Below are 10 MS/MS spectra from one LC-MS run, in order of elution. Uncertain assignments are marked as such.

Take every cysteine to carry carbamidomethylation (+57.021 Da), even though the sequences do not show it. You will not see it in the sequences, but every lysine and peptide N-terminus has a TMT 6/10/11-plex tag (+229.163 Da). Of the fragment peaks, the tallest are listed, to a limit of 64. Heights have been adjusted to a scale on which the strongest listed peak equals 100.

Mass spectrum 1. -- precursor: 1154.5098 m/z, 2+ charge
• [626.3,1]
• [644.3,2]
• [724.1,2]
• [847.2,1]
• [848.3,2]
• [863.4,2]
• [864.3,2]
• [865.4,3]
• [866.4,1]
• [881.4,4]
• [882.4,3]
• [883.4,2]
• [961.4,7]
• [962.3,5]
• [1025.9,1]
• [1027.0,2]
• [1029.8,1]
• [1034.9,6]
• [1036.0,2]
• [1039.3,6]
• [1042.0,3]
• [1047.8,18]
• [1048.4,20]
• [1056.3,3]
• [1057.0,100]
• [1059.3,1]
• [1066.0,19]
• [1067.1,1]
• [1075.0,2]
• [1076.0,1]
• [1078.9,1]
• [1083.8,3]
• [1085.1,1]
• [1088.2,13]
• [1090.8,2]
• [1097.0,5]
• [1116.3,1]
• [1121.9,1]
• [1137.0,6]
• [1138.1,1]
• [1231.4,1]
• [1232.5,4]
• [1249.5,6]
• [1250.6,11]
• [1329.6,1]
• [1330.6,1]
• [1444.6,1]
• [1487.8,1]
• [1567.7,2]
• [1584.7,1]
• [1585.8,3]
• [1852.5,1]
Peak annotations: y9+ = 865.4 | y13+ = 1249.5 | y11-NH3+ = 1048.4 | y13-NH3+ = 1232.5 | b4-H3PO4+ = 626.3 | b7-H3PO4+ = 961.4 | y9+ iso1 = 866.4 | b7-H3PO4+ iso1 = 962.3
Matches:
- GNS[+79.9663]RPGT[+79.9663]PSAEGGSTSSTLR - moderate, 70%
- GNS[+79.9663]RPGTPS[+79.9663]AEGGSTSSTLR - very low, 5%
The fragments leave the site open.

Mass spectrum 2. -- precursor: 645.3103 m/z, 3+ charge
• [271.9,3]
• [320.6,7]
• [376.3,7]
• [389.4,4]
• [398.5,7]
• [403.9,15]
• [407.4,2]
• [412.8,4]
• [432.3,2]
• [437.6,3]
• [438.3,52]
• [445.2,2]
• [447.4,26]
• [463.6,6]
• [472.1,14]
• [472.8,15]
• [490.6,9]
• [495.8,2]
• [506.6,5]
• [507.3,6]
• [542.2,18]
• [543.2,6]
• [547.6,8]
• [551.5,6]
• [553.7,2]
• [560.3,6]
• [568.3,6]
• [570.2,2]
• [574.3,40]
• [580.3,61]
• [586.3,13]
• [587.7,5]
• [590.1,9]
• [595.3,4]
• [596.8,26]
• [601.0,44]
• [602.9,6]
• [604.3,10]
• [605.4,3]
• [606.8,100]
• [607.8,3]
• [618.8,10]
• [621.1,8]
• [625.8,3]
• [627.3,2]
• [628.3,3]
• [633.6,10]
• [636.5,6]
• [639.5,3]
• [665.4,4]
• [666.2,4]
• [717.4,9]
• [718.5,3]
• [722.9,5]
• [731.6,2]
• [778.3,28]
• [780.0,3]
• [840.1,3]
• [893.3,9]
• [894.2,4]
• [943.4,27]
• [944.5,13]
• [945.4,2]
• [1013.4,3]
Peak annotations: y1+ = 376.3 | y3+ = 604.3 | y4+ = 717.4 | y6+ = 943.4 | y3-H2O+ = 586.3 | b3-H3PO4+ = 542.2 | b6-H3PO4+ = 893.3 | b6-H3PO4++ = 447.4 | b7-H3PO4++ = 495.8 | b8-H3PO4++ = 560.3 | a2+ = 445.2 | y6++ or y2-H2O+ = 472.1 | b3-H3PO4+ iso1 = 543.2 | y3+ iso1 = 605.4 | y4+ iso1 = 718.5 | b6-H3PO4+ iso1 = 894.2 | y6+ iso1 = 944.5
Matches:
- SRS[+79.9663]PSS[+79.9663]PELNNK - low, 60%
- S[+79.9663]RSPSS[+79.9663]PELNNK - very low, 15%
- SRS[+79.9663]PS[+79.9663]SPELNNK - very low, 10%
The fragments leave the site open.

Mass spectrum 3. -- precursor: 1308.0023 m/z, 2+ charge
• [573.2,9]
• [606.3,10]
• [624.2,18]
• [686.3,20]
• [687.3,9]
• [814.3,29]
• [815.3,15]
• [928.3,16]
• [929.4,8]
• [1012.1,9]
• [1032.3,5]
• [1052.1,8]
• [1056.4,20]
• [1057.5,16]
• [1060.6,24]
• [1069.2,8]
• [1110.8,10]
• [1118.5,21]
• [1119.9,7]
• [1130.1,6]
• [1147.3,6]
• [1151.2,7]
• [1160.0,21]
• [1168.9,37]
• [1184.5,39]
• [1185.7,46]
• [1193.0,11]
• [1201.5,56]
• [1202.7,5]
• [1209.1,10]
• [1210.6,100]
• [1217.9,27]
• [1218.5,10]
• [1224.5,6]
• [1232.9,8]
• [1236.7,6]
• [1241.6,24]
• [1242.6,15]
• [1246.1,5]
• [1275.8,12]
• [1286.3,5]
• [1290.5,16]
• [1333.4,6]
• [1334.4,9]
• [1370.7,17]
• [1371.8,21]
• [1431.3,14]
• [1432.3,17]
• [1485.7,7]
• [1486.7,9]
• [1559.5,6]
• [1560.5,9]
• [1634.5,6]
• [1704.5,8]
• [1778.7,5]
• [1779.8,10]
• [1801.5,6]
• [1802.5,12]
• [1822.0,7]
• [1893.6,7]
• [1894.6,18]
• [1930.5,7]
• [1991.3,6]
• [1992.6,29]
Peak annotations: y5+ = 624.2 | y9+ = 1130.1 | y12+ = 1431.3 | y13+ = 1559.5 | y15+ = 1801.5 | b3+ = 573.2 | b4+ = 686.3 | b5+ = 814.3 | b6+ = 928.3 | b7+ = 1056.4 | b8+ = 1184.5 | b9+ = 1241.6 | b10+ = 1370.7 | b11+ = 1485.7 | y5-H2O+ = 606.3 | y9-H3PO4+ = 1032.3 | y10-H3PO4+ = 1147.3 | y12-H3PO4+ = 1333.4 | b9-NH3+ = 1224.5 | b12-H2O+ = 1634.5 | b14-H3PO4+ = 1778.7 | b15-H3PO4+ = 1893.6 | b4+ iso1 = 687.3 | b5+ iso1 = 815.3 | b6+ iso1 = 929.4 | b7+ iso1 = 1057.5 | b9+ iso1 = 1242.6
Matches:
- QSQIQNQQGEDS[+79.9663]GS[+79.9663]DPEDTY - moderate, 80%
- QSQIQNQQGEDSGS[+79.9663]DPEDT[+79.9663]Y - very low, 10%
- QSQIQNQQGEDS[+79.9663]GSDPEDT[+79.9663]Y - very low, 5%
The fragments leave the site open.

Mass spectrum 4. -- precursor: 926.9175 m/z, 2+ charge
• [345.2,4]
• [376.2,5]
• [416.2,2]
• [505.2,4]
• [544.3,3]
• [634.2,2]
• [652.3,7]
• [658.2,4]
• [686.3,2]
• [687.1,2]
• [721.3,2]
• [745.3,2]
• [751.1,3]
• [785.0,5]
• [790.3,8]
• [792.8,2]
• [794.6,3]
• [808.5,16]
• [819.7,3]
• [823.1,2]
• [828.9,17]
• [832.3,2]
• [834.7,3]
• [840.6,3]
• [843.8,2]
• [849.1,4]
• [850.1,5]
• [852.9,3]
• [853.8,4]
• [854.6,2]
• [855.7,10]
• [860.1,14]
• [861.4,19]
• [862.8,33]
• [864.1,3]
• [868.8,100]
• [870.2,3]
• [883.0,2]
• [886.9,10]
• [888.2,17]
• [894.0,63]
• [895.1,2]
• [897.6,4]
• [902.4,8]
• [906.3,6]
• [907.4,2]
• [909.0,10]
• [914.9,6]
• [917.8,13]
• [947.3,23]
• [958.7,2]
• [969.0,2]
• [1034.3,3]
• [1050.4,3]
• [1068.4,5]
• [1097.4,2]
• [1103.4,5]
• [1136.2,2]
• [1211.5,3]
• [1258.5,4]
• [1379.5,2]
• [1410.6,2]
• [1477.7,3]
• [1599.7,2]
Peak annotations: y1+ = 376.2 | y2+ = 505.2 | y3+ = 652.3 | y5+ = 906.3 | b1+ = 345.2 | b2+ = 416.2 | b3+ = 544.3 | b4+ = 658.2 | b5+ = 745.3 | b6+ = 832.3 | b7+ = 947.3 | b8+ = 1034.3 | y4-H3PO4+ = 721.3 | y5-H3PO4+ = 808.5 | y5-H2O+ = 888.2 | y8-H3PO4+ = 1097.4 | y9-H3PO4+ = 1211.5 | y11-H3PO4+ = 1410.6 | b9-H3PO4+ = 1103.4 | b11-H3PO4+ = 1379.5 | parent-H2O++ = 917.8 | y5+ iso1 = 907.4
Matches:
- DAQNSSDSS[+79.9663]FEK - high, 95%
Mods: phosphorylation on S9; Theoretical neutral mass: 1851.8293 Da; Backbone bonds with an ion: 11 of 11; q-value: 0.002

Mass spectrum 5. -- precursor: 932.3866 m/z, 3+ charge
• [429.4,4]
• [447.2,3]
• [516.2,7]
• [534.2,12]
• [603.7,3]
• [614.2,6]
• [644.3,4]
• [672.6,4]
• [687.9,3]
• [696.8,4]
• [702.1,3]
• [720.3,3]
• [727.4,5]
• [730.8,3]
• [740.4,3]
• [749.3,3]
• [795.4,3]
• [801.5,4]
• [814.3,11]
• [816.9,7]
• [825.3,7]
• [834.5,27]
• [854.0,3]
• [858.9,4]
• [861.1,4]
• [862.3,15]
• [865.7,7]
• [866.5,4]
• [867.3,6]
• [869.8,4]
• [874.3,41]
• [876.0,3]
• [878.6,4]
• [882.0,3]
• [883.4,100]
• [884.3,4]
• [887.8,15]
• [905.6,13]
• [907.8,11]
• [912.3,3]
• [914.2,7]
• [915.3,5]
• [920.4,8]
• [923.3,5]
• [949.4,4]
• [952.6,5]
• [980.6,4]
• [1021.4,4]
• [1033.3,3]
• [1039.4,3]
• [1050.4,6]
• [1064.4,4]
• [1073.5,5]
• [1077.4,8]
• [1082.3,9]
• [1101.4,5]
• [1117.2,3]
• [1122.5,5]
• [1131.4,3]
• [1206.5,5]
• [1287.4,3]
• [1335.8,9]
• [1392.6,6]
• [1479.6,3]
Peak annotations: y4+ = 447.2 | y5+ = 534.2 | y7+ = 720.3 | y10+ = 1021.4 | y14++ = 730.8 | y15++ = 795.4 | b5+ = 749.3 | b6+ = 862.3 | b7+ = 949.4 | b8+ = 1077.4 | b9+ = 1206.5 | b11+ = 1392.6 | b12+ = 1479.6 | b12++ = 740.4 | b14++ = 887.8 | y5-H2O+ = 516.2 | b15-H3PO4++ = 867.3 | b15-H2O++ or b15-NH3++ = 907.8 | b18++ or b19-H3PO4++ = 1082.3
Matches:
- GTMDDISQEEGSS[+79.9663]QGEDSVSGSQR - high, 85%
- GTMDDISQEEGS[+79.9663]SQGEDSVSGSQR - very low, 5%
The fragments leave the site open.
Mods: phosphorylation on S13; Theoretical neutral mass: 2794.1439 Da; Backbone bonds with an ion: 12 of 23; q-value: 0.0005

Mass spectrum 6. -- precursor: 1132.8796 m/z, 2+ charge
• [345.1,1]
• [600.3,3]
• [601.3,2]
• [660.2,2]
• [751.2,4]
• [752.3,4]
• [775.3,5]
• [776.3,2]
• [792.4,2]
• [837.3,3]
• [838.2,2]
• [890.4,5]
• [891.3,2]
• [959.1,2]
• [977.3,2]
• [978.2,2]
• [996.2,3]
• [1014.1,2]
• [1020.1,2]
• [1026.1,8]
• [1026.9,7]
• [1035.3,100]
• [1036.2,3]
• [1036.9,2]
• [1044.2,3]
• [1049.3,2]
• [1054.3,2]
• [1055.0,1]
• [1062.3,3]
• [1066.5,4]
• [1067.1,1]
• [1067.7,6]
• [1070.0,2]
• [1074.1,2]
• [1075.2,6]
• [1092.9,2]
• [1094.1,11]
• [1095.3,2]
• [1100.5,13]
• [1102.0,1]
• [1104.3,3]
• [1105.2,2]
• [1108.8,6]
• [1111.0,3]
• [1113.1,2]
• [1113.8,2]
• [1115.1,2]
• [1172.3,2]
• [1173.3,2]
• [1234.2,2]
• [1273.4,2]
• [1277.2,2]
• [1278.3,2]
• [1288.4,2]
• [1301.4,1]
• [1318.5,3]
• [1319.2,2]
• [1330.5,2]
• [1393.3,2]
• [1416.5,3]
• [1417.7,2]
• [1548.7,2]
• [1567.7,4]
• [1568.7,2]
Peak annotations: b4+ = 775.3 | b5+ = 890.4 | b9+ = 1416.5 | y6-H3PO4+ = 751.2 | y8-H2O+ = 1075.2 | b9-H3PO4+ = 1318.5 | b4+ iso1 = 776.3 | b5+ iso1 = 891.3
Matches:
- DWEDDS[+79.9663]DEDMS[+79.9663]NFDR - high, 90%
Mods: phosphorylation on S6 and phosphorylation on S11; Theoretical neutral mass: 2263.7493 Da; Backbone bonds with an ion: 3 of 14; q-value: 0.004

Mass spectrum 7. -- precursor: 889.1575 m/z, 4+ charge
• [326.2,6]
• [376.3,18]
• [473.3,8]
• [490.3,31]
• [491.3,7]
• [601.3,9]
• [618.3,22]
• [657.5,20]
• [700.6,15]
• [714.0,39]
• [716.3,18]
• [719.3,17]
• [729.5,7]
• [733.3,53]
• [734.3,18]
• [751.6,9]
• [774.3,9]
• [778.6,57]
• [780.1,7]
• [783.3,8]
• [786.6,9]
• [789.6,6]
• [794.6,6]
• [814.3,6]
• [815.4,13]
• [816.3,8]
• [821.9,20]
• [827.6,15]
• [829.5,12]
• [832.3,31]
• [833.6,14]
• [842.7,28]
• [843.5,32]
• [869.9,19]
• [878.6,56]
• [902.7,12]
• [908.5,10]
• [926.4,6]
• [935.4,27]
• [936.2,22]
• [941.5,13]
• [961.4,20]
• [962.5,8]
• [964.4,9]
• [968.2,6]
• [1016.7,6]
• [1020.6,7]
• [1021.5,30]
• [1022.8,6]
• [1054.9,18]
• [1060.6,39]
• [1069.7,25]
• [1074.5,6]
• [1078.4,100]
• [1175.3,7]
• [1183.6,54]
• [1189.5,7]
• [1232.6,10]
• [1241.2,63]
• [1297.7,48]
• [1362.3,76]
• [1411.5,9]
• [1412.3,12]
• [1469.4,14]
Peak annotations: y1+ = 376.3 | y2+ = 490.3 | y3+ = 618.3 | y4+ = 733.3 | y5+ = 832.3 | y6+ = 961.4 | y7+ = 1074.5 | y8+ = 1189.5 | y10++ = 700.6 | b8++ = 657.5 | b9++ = 714.0 | b10++ = 778.6 | b12++ = 878.6 | b14++ = 964.4 | b22++ = 1411.5 | y2-NH3+ = 473.3 | y3-NH3+ = 601.3 | y4-NH3+ = 716.3 | y5-NH3+ = 815.4 | b10-H3PO4++ = 729.5 | b12-H3PO4++ = 829.5 | b22-H3PO4++ = 1362.3 | b11++ or y13++ = 842.7 | b13++ or y15++ = 935.4 | y2+ iso1 = 491.3 | y4+ iso1 = 734.3 | y5-NH3+ iso1 = 816.3 | y6+ iso1 = 962.5
Matches:
- EREES[+79.9663]EDELEEANGNNPIDIEVDQNK - very high, 99%
Mods: phosphorylation on S5; Theoretical neutral mass: 3552.6147 Da; Backbone bonds with an ion: 14 of 25; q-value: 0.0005

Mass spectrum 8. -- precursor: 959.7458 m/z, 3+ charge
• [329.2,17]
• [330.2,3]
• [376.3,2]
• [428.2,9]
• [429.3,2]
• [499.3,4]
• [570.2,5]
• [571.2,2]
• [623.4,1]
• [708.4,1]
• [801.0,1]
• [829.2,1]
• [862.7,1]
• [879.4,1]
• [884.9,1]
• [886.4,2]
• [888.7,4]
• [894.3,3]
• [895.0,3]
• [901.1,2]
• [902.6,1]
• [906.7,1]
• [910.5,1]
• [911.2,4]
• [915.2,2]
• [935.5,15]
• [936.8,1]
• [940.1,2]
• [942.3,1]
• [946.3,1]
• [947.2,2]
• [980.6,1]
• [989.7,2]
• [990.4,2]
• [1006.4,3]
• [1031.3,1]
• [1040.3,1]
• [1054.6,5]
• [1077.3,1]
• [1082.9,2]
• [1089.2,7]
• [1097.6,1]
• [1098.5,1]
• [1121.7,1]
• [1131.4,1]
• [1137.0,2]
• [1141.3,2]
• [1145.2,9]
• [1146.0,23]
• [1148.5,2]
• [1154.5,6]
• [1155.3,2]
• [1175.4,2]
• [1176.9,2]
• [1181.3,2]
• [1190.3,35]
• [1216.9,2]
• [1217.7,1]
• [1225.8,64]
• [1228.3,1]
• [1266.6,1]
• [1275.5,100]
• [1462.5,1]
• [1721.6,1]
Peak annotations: y3+ = 329.2 | y4+ = 428.2 | y5+ = 499.3 | y16++ = 911.2 | b14++ = 989.7 | b15++ = 1054.6 | b17++ = 1154.5 | b18++ = 1190.3 | b19++ = 1225.8 | b20++ = 1275.5 | b17-H2O++ = 1145.2 | y4+ iso1 = 429.3
Matches:
- IMEETS[+79.9663]GM[+15.9949]EEEEEEESIAAVPGR - low, 45%
- IMEET[+79.9663]SGM[+15.9949]EEEEEEESIAAVPGR - very low, 35%
- IM[+15.9949]EET[+79.9663]SGMEEEEEEESIAAVPGR - very low, 5%
The fragments leave the site open.

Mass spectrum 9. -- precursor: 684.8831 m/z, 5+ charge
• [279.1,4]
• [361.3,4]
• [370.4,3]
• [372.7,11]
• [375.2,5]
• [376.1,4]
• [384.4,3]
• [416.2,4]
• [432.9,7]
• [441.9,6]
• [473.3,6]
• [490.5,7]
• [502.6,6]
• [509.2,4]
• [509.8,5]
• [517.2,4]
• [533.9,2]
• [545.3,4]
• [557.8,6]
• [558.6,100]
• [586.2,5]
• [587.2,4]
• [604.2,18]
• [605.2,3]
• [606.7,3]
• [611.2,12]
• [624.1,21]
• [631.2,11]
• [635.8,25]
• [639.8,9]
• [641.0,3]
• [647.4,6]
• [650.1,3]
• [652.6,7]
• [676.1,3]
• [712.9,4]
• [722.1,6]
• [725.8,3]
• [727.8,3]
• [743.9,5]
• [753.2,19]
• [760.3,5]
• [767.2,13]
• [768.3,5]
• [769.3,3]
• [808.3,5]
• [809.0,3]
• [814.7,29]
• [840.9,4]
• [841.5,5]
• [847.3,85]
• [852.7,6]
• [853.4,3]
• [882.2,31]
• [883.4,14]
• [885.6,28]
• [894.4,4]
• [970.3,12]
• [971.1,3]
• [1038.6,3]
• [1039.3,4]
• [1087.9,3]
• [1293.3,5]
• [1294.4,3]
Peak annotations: y2+ = 473.3 | y7++ = 558.6 | y8++ = 624.1 | y10++ = 753.2 | y17+++ = 814.7 | y18+++ = 847.3 | b3+ = 517.2 | b4+ = 604.2 | b5+ = 767.2 | b6+ = 882.2 | b13++ = 894.4 | b16++ = 1087.9 | y7-H3PO4++ = 509.2 | y13-H2O+++ = 611.2 | b4-H2O+ = 586.2 | y19+++ or b13-H2O++ = 885.6 | b4+ iso1 = 605.2
Matches:
- DGDSYDPYDFS[+79.9663]DTEEEMPQVHT[+79.9663]PK - low, 60%
- DGDSYDPYDFSDT[+79.9663]EEEMPQVHT[+79.9663]PK - very low, 20%
- DGDSYDPY[+79.9663]DFSDTEEEMPQVHT[+79.9663]PK - very low, 15%
The fragments leave the site open.

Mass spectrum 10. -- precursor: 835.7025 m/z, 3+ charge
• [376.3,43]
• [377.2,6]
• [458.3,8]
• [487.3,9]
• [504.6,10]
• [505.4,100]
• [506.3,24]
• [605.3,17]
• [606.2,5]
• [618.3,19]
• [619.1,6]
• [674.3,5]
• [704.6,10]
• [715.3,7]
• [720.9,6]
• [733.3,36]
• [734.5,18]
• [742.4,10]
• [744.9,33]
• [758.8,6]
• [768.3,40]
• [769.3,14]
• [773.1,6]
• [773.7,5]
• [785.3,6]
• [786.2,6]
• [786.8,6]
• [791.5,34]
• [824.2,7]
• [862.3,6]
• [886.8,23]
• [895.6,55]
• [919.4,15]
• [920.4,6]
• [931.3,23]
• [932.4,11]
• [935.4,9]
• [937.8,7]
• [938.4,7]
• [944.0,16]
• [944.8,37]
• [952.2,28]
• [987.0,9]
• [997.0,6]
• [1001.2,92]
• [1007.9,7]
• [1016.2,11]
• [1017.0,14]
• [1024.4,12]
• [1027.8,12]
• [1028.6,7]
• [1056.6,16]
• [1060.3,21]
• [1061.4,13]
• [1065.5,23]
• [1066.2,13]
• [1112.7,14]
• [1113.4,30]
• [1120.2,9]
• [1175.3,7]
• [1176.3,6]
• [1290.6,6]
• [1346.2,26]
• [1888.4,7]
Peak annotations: y1+ = 376.3 | y2+ = 505.4 | y3+ = 618.3 | y4+ = 733.3 | y5+ = 862.3 | y6+ = 919.4 | y14++ = 1024.4 | b2+ = 458.3 | b3+ = 605.3 | b4+ = 768.3 | b5+ = 931.3 | b6+ = 1060.3 | b7+ = 1175.3 | b8+ = 1290.6 | b12++ = 886.8 | b13++ = 944.8 | b14++ = 1001.2 | b15++ = 1065.5 | y2-H2O+ = 487.3 | y4-H2O+ = 715.3 | y10-H3PO4++ = 674.3 | b10-H3PO4++ = 744.9 | b11-H3PO4++ = 773.1 | b13-H3PO4++ = 895.6 | b13-H2O++ = 935.4 | b14-H3PO4++ = 952.2 | b15-H3PO4++ = 1016.2 | y1+ iso1 = 377.2 | y2+ iso1 = 506.3 | b3+ iso1 = 606.2 | y3+ iso1 = 619.1 | b4+ iso1 = 769.3 | y6+ iso1 = 920.4 | b5+ iso1 = 932.4 | b6+ iso1 = 1061.4 | b7+ iso1 = 1176.3
Matches:
- DIFYYEDDS[+79.9663]EGEDIEK - very high, 99%
Mods: phosphorylation on S9; Theoretical neutral mass: 2504.0926 Da; Backbone bonds with an ion: 13 of 15; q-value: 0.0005

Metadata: Sample origin: Homo sapiens. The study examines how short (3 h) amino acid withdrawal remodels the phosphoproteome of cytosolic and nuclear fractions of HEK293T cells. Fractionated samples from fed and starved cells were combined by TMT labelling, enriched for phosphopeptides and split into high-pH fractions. Nuclear/cytosolic fractionation; LysC/trypsin digestion, TMT labelling and pooling, Fe-NTA phosphopeptide enrichment, high-pH reversed-phase fractionation (6 fractions); nanoLC on Accucore150 C18, Orbitrap Fusion Lumos, SPS-MS3 TMT. The sample: strain: HEK293T; material: cells; extract: phosphopeptide enrichment (Fe-NTA); fraction: 2. Enzyme used for proteolysis: trypsin. Instrument and fragmentation method: Orbitrap Fusion Lumos, CID. Fragment tolerance: 0.5 m/z.